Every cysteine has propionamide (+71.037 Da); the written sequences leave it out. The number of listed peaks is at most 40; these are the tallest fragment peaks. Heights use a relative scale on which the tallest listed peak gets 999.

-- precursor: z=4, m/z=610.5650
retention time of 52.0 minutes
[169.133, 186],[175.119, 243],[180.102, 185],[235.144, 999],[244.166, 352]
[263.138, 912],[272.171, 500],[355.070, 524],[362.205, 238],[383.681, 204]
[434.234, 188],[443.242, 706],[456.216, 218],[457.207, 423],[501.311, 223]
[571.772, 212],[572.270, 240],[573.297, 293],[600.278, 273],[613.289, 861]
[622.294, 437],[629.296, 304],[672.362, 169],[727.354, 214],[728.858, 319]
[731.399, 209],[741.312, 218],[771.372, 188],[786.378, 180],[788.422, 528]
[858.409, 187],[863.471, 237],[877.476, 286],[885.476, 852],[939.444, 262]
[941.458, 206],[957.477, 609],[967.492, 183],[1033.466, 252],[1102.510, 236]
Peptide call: RGTQADHFTQTPLTPGTEVQVR
Confidence in the match: firm
Mods: none
Calculated monoisotopic mass: 2438.2302 Da
Measured neutral mass: 2438.231 Da
Order not fixed by the main ion series: R1-D6, F8-Q10, P12-L13, T17-E18, V19-V21
Assigned peaks:
[169.133, 186] <?>,[175.119, 243] <y1>,[180.102, 185] <?>,[235.144, 999] <?>,[244.166, 352] <?>
[263.138, 912] <?>,[272.171, 500] <?>,[355.070, 524] <?>,[362.205, 238] <?>,[383.681, 204] <b7++>
[434.234, 188] <y8-H2O++>,[443.242, 706] <?>,[456.216, 218] <?>,[457.207, 423] <?>,[501.311, 223] <y4>
[571.772, 212] <b10++>,[572.270, 240] <b10++ isotope>,[573.297, 293] <?>,[600.278, 273] <?>,[613.289, 861] <b11-H2O++>
[622.294, 437] <b11++>,[629.296, 304] <b6>,[672.362, 169] <?>,[727.354, 214] <b13++>,[728.858, 319] <?>
[731.399, 209] <y6>,[741.312, 218] <?>,[771.372, 188] <?>,[786.378, 180] <?>,[788.422, 528] <y7>
[858.409, 187] <?>,[863.471, 237] <?>,[877.476, 286] <?>,[885.476, 852] <y8>,[939.444, 262] <?>
[941.458, 206] <?>,[957.477, 609] <?>,[967.492, 183] <?>,[1033.466, 252] <?>,[1102.510, 236] <?>

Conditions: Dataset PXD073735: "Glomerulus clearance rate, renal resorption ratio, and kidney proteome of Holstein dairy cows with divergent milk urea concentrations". The sample analysed here came from Bos taurus. Proteolytic enzyme: trypsin. Data were collected on Q Exactive HF.